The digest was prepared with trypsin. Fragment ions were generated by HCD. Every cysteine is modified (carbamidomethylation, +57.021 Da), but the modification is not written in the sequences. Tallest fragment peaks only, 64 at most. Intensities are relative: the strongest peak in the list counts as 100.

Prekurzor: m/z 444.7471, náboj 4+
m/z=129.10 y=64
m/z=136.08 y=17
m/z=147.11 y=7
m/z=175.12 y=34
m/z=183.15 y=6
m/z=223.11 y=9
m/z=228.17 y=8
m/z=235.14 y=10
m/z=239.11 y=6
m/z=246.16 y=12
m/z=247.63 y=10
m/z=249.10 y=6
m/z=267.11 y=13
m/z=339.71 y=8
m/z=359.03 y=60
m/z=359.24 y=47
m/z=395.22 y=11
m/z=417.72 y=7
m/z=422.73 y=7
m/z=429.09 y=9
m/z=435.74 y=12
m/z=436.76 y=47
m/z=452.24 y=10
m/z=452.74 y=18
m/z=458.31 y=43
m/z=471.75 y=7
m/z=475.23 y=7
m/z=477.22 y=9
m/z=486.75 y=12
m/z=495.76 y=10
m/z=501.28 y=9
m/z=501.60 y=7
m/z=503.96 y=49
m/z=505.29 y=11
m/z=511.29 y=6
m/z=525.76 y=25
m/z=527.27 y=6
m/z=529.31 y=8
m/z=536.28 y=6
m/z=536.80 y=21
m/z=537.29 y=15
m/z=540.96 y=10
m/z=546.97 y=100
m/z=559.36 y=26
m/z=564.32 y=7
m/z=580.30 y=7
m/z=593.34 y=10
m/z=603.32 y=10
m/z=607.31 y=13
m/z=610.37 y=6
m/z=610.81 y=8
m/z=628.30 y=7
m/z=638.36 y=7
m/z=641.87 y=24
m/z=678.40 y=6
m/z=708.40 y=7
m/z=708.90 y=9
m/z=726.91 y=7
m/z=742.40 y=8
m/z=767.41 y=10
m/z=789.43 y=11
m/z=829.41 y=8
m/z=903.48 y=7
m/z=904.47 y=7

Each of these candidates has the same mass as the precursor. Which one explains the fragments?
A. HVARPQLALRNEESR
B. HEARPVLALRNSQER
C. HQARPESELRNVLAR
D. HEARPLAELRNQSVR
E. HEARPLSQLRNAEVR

D, sequence HEARPLAELRNQSVR. A count of matched b and y ions gives 4 for A, 7 for B, 6 for C, 14 for D and 9 for E.

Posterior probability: 0.99
Ion assignments:
mz,ion
546.97,y14 3+
503.96,y13 3+
436.76,y7 2+
175.12,y1
641.87,y11 2+
536.80,y9 2+
452.74,b8 2+
267.11,b2
247.63,b4 2+
593.34,y10 2+
603.32,y5
477.22,b4-NH3
501.28,y8 2+
904.47,b8
501.60,b13 3+
239.11,a2
249.10,b2-H2O